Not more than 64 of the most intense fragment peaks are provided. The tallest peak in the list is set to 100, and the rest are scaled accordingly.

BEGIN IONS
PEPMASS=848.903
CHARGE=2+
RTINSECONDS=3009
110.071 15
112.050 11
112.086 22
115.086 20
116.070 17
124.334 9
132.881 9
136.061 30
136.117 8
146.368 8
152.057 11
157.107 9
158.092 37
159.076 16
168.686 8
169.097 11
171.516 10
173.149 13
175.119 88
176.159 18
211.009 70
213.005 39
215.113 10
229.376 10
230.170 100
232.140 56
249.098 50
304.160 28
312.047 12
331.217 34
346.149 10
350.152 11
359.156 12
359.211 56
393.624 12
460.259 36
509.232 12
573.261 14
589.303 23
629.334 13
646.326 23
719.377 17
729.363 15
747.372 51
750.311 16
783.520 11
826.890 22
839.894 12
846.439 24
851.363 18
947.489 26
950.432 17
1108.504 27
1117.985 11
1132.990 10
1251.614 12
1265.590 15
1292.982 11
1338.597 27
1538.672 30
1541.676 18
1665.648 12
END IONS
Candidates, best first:
1) (tmt)-ETEGTVTC(cam)TGAEGR (99%)
Molecular formula: C64[13C]4H114N19[15N]O28S | Calculated monoisotopic mass: 1695.7937 Da | Explained intensity: 57% | Bonds covered: 10 of 13 | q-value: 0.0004 | Source protein: Biorientation of chromosomes in cell division protein 1-like 1 (BOD1L1, Q8NFC6) | Organism: Homo sapiens | Measured neutral mass: 1695.791 Da | Stretches of unproven order: C8-G10, A11-E12
Fragment matches: y1 = 175.119; y2 = 232.140; y7 = 750.311; y8 = 851.363; y9 = 950.432; y11 = 1108.504; y13 = 1338.597; b1 = 359.211; b2 = 460.259; b3 = 589.303; b4 = 646.326; b5 = 747.372; b6 = 846.439; b7 = 947.489; b10 = 1265.590; y1-H2O = 157.107; y1-NH3 = 158.092; y2-NH3 = 215.113; y6-NH3 = 573.261; b5-H2O = 729.363; a1 = 331.217; a5 = 719.377; precursor-H2O++ = 839.894; int(GT) = 159.076; int(TGAE) = 359.156; imm(R-NH3) = 112.086; whole tag = 230.170

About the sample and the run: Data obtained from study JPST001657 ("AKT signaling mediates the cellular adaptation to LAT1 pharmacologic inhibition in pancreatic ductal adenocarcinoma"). The sample was prepared from Homo sapiens. Sample conditions: strain: MIA PaCa-2; material: cells. Proteins were digested with trypsin. The peptides were measured on Q Exactive.